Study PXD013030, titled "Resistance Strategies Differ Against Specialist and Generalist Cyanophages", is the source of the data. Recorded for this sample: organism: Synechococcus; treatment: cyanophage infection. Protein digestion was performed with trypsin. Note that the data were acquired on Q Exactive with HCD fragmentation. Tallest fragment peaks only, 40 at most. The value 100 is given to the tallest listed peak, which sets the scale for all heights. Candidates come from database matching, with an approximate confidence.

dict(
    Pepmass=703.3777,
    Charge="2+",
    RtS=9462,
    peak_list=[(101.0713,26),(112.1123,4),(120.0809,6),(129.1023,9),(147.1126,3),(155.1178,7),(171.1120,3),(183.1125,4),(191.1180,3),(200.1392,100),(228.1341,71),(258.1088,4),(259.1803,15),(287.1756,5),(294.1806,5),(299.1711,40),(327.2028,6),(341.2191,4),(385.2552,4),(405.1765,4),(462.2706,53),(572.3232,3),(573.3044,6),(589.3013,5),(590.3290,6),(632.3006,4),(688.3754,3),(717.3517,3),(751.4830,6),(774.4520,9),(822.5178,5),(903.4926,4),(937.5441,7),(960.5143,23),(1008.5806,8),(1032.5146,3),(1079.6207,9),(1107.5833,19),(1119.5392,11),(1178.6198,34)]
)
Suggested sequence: [+57.0215]-AVAFGEALQPAFK
Certainty: more likely than not
Neutral mass: 1404.741 Da
Annotation: 200.14 a2; 228.13 b2; 462.27 y4; 299.17 b3; 1178.62 y11; 101.07 a1; 960.51 y9; 1107.58 y10; 774.45 y7; 129.10 y1-H2O; 590.33 y5; 573.30 y5-NH3; 120.08 F immonium; 294.18 y2; 405.18 int(AFGE); 903.49 y8; 632.30 b6; 258.11 int(GEA); 171.11 int(VA); 147.11 y1